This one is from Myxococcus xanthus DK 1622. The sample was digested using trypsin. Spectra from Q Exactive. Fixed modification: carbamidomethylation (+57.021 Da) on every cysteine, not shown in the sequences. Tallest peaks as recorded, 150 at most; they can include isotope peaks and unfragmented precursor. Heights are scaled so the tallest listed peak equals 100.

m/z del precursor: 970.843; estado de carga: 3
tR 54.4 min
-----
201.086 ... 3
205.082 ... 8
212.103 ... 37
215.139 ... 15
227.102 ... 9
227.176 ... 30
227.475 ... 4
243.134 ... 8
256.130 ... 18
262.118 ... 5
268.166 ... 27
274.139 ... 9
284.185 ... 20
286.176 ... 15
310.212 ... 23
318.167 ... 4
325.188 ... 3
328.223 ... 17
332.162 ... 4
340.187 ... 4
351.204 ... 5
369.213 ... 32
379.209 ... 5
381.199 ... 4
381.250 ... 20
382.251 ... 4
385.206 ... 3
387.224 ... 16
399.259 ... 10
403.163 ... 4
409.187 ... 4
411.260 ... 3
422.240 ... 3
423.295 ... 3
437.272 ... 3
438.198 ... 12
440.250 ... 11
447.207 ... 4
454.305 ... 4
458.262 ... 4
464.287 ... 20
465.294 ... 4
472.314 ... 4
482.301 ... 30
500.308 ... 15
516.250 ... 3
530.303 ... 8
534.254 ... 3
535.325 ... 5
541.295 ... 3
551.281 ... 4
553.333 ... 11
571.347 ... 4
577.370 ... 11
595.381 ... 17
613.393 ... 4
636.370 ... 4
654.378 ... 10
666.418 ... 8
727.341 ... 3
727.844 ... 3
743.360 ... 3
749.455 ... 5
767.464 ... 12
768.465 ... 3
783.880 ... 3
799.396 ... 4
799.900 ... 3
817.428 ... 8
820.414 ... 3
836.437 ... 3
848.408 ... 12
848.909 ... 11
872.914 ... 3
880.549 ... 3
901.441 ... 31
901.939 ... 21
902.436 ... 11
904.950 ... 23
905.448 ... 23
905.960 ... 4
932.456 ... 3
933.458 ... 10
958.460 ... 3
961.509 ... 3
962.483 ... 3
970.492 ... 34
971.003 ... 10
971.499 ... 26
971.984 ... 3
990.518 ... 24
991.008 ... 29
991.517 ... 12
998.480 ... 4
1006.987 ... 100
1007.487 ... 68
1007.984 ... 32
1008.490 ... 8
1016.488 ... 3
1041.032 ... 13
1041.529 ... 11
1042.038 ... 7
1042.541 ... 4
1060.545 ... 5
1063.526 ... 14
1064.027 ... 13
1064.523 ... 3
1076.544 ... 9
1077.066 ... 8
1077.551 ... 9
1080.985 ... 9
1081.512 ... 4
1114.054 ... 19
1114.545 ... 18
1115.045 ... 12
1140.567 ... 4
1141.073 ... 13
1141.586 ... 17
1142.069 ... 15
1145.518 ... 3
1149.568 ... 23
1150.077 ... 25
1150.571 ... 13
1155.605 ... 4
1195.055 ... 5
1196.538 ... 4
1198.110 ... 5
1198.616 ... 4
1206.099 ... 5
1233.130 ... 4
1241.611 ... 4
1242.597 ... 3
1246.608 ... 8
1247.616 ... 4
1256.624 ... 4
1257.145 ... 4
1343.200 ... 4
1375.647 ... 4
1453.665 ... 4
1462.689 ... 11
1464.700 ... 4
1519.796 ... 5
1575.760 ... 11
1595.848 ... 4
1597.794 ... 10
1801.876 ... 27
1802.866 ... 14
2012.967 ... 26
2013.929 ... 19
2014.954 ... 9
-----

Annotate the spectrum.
{"205.08": "y2 +GE", "318.17": "y3 +L", "447.21": "y4 +E", "817.43": "y7 +EKI", "932.46": "y8 +D", "1060.55": "y9 +K", "1246.61": "y11 +AD", "1375.65": "y12 +E", "1462.69": "y13 +S", "1575.76": "y14 +L", "1801.88": "y16 +PE", "901.44": "y16++", "958.46": "y17++ +N", "2012.97": "y18 +P", "1006.99": "y18++", "1063.53": "y19++ +L", "1114.05": "y20++ +T", "1149.57": "y21++ +A", "1206.10": "y22++ +L", "1256.62": "y23++ +T", "227.18": "b2 +LL", "328.22": "b3 +T", "399.26": "b4 +A", "500.31": "b5 +T", "613.39": "b6 +L", "998.48": "y18-NH3++", "1140.57": "y21-H2O++", "1141.07": "y21-NH3++", "310.21": "b3-H2O", "381.25": "b4-H2O", "482.30": "b5-H2O", "595.38": "b6-H2O", "666.42": "b7-H2O", "767.46": "b8-H2O", "880.55": "b9-H2O", "472.31": "a5", "201.09": "internal EA", "212.10": "internal PN", "215.14": "internal LT", "227.10": "internal PE", "243.13": "internal EL", "256.13": "internal TAT-H2O", "268.17": "internal LTA-H2O", "274.14": "internal TAT", "286.18": "internal LTA", "325.19": "internal LPN", "340.19": "internal PEL", "387.22": "internal LTAT", "422.24": "internal LPNP", "438.20": "internal PNPE", "551.28": "internal PNPEL", "382.25": "b4-H2O M+1", "768.47": "b8-H2O M+1", "901.94": "y16++ M+1", "902.44": "y16++ M+2", "1007.49": "y18++ M+1", "1007.98": "y18++ M+2", "1008.49": "y18++ M+3", "1064.03": "y19++ M+1", "1064.52": "y19++ M+2", "1150.08": "y21++ M+1", "1150.57": "y21++ M+2", "1247.62": "y11 M+1", "1802.87": "y16 M+1"}

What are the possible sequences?
LLTATLATLPNPELSEADKDEKIELGE [secure, 99%]

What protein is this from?
Lipoprotein (MXAN_6521, Q1CY79), residues 172 to 198.